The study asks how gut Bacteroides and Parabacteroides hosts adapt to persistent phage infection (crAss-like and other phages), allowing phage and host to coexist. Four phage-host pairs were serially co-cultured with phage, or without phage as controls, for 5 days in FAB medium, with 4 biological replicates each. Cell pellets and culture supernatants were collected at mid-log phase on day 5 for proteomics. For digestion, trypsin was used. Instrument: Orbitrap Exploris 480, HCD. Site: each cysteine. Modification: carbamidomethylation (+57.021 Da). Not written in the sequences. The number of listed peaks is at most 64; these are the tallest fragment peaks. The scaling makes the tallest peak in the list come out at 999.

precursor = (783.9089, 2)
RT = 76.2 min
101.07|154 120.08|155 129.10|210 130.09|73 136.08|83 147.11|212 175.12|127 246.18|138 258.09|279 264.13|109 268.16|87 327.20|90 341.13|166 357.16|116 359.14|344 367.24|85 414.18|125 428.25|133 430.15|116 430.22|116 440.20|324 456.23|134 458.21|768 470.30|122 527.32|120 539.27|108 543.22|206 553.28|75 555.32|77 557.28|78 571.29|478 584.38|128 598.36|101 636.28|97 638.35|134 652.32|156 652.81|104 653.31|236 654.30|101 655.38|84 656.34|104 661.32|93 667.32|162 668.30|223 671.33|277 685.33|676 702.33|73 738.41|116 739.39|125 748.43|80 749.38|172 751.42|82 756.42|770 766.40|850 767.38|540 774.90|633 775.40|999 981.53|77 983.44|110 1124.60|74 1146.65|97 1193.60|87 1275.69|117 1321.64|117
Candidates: unassigned